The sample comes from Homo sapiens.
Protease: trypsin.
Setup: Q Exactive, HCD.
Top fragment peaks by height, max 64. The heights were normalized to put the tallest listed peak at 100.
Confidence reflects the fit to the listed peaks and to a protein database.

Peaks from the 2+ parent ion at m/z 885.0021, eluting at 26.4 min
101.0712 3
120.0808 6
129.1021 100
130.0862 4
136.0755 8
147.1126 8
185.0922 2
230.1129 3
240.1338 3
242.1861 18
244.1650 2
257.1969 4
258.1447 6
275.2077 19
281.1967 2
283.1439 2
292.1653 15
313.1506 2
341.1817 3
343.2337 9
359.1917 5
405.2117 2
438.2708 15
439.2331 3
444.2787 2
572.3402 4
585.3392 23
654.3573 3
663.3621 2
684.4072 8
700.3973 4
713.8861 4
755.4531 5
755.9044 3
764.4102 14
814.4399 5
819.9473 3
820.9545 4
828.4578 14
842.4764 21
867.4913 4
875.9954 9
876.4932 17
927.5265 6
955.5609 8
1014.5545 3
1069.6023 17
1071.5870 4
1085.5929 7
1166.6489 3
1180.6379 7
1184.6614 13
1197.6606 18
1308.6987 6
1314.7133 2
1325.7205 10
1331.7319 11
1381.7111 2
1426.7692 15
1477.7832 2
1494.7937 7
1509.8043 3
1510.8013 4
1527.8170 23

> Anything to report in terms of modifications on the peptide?
No, none to report.

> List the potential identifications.
  IKTTQQNISAVFYKK [very high, 99%]

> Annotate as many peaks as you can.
[(147.1126, "y1+"), (275.2077, "y2+"), (438.2708, "y3+"), (585.3392, "y4+"), (684.4072, "y5+"), (842.4764, "y7+"), (955.5609, "y8+"), (1069.6023, "y9+"), (1197.6606, "y10+"), (1325.7205, "y11+"), (663.3621, "y11++"), (1426.7692, "y12+"), (713.8861, "y12++"), (1527.8170, "y13+"), (764.4102, "y13++"), (828.4578, "y14++"), (242.1861, "b2+"), (343.2337, "b3+"), (444.2787, "b4+"), (572.3402, "b5+"), (700.3973, "b6+"), (814.4399, "b7+"), (927.5265, "b8+"), (1014.5545, "b9+"), (1085.5929, "b10+"), (1184.6614, "b11+"), (1331.7319, "b12+"), (1494.7937, "b13+"), (129.1021, "y1-H2O+"), (130.0862, "y1-NH3+"), (257.1969, "y2-H2O+"), (1180.6379, "y10-NH3+"), (1308.6987, "y11-NH3+"), (654.3573, "y11-H2O++"), (1509.8043, "y13-H2O+"), (1510.8013, "y13-NH3+"), (755.9044, "y13-NH3++"), (819.9473, "y14-NH3++"), (1166.6489, "b11-H2O+"), (1314.7133, "b12-NH3+"), (875.9954, "prec-H2O++"), (876.4932, "prec-NH3++"), (230.1129, "int TQ"), (240.1338, "int SAV-H2O"), (258.1447, "int SAV"), (292.1653, "int YK"), (405.2117, "int SAVF"), (439.2331, "int FYK"), (101.0712, "imm. Q"), (120.0808, "imm. F"), (136.0755, "imm. Y")]

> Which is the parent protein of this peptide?
Nebulette (NEBL, O76041), residues 583 to 597.

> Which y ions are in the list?
y1, y2, y3, y4, y5, y7, y8, y9, y10, y11, y12, y13 and y14.

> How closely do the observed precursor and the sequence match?
From the calculated m/z, 885.0014, an error of +0.7 ppm follows.

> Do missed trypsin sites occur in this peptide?
Yes, 2; the enzyme did not cut after K2 and K14.